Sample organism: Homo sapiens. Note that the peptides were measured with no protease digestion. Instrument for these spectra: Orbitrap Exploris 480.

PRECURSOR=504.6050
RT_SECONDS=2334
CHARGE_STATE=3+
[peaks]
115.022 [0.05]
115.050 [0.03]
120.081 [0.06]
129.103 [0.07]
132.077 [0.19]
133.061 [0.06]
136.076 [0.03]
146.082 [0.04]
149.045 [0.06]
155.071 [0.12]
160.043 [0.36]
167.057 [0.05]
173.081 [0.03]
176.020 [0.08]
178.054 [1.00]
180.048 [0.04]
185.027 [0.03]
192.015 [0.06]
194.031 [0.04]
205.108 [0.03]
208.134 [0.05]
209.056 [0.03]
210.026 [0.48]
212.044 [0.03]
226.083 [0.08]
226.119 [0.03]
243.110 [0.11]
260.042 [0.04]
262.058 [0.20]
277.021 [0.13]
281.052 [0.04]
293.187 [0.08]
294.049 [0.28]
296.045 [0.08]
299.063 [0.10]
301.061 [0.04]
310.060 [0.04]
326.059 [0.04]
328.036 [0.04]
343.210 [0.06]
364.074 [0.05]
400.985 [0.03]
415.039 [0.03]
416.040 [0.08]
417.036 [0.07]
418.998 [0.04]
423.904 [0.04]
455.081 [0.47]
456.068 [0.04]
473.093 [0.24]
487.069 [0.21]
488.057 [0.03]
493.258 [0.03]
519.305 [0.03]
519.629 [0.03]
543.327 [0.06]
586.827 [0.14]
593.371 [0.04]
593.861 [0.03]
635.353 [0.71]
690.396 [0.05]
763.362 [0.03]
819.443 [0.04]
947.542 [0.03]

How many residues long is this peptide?
It has 13 residues.

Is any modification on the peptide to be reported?
No modification to report.

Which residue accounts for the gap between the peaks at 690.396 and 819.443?
For a gap of 129.047, the match is glutamate (E), with residue mass 129.043.

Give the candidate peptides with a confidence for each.
NQPPQKEFSIPRA
Confidence: 0.99

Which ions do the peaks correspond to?
immonium F 120.081
b2-NH3 226.083
b2 243.110
y3 343.210
y11^3 423.904
y5 543.327
y10^2 586.827
y11^2 635.353
y6 690.396
y7 819.443
y8 947.542